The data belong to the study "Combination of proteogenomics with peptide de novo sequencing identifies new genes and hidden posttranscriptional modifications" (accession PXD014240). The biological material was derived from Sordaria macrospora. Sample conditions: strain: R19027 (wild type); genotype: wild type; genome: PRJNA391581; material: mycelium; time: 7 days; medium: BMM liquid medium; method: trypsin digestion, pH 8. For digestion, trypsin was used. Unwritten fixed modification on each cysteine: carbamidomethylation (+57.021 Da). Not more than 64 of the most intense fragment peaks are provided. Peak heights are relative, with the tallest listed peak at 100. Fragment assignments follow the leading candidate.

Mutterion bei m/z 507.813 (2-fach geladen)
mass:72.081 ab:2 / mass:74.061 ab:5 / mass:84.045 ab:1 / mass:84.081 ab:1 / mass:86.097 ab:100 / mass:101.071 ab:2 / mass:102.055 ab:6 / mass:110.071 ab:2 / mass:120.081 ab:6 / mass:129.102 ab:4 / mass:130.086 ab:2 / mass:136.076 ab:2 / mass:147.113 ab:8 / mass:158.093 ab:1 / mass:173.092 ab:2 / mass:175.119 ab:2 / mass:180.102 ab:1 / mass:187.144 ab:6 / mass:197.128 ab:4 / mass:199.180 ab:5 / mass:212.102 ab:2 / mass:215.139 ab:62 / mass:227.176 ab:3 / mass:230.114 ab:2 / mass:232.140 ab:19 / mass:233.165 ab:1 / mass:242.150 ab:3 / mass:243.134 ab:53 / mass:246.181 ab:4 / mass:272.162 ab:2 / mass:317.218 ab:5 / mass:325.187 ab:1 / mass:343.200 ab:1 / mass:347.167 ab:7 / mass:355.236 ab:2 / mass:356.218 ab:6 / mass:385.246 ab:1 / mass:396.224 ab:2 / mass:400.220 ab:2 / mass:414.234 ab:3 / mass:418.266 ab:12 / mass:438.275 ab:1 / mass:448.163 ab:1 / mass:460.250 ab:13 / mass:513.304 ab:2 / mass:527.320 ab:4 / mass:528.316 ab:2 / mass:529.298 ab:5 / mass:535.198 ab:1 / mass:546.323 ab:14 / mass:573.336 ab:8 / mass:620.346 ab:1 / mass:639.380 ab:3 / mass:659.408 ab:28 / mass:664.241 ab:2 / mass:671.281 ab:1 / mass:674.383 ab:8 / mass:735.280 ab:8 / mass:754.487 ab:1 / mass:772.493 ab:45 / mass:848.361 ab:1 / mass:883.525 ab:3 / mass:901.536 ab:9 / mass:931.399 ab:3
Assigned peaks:
immonium V	72.081
immonium T	74.061
immonium E-H2O	84.045
immonium K-NH3	84.081
immonium L/I	86.097
immonium Q	101.071
immonium E	102.055
y1-H2O+	129.102
y1-NH3+	130.086
y1+	147.113
int(TA)	173.092
int(IL-CO)	199.180
int(QT-H2O)	212.102
a2+	215.139
int(IL)	227.176
int(QT)	230.114
int(LQ)	242.150
b2+	243.134
y2+	246.181
int(TAV)	272.162
y3+	317.218
int(LQT-H2O)	325.187
int(LQT)	343.200
int(ILQ)	355.236
b3+	356.218
int(QTAV)	400.220
int(LQTA)	414.234
y4+	418.266
y5-H2O+	528.316
y5-NH3+	529.298
y5+	546.323
y6+	659.408
y7-H2O+	754.487
y7+	772.493
y8-H2O+	883.525
y8+	901.536
Sequence: LEILQTAVK (confidence 99%)
Modifications: none; Chemical formula: C46H83N11O14; Monoisotopic mass: 1013.6121 Da; Explained intensity: 78%; Cleavages seen: 8 of 8; Organism: Sordaria macrospora; Residues the ladder does not order: none